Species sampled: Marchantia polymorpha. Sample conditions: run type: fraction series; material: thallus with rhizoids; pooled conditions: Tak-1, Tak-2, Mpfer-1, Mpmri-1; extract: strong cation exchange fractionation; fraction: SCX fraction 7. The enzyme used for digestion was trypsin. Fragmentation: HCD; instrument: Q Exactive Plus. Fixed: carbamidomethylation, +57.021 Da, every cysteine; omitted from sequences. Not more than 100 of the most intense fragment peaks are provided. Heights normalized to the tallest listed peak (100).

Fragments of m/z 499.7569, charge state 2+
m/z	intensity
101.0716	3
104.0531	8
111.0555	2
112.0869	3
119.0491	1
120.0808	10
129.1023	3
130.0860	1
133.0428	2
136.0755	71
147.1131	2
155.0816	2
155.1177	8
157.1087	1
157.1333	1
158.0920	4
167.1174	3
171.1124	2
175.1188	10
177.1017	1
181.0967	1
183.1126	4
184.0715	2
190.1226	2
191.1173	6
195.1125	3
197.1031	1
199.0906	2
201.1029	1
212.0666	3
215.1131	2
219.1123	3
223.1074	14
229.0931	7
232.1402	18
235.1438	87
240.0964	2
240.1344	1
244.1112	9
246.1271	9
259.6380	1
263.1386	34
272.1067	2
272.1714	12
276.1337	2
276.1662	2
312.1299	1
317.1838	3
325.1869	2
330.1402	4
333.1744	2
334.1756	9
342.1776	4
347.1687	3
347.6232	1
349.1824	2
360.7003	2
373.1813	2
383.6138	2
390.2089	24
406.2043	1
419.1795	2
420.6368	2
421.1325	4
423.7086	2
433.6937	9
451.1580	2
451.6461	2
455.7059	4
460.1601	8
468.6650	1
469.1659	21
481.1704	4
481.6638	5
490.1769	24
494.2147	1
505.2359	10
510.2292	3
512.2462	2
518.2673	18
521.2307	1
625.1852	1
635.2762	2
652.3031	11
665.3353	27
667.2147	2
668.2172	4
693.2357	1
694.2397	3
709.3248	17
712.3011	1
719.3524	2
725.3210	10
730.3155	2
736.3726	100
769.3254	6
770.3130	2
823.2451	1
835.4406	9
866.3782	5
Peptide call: YVAFQGTGR (99%)
Modifications: none | Monoisotopic mass: 997.4981 Da | Matched intensity: 60% | Backbone bonds with an ion: 7 of 8 | Observed mass: 997.499 Da | Stretches of unproven order: G6-T7
Peak identities: 175.1188 y1 +R | 232.1402 y2 +G | 390.2089 y4 +GT | 518.2673 y5 +Q | 259.6380 y5²⁺ | 665.3353 y6 +F | 333.1744 y6²⁺ | 736.3726 y7 +A | 835.4406 y8 +V | 263.1386 b2 +YV | 334.1756 b3 +A | 157.1087 y1-H2O | 158.0920 y1-NH3 | 215.1131 y2-NH3 | 373.1813 y4-NH3 | 719.3524 y7-NH3 | 235.1438 a2 | 171.1124 int VA | 191.1173 int AF-CO | 219.1123 int AF | 276.1337 int FQ | 347.1687 int AFQ | 101.0716 immonium Q | 112.0869 immonium R-NH3 | 120.0808 immonium F | 136.0755 immonium Y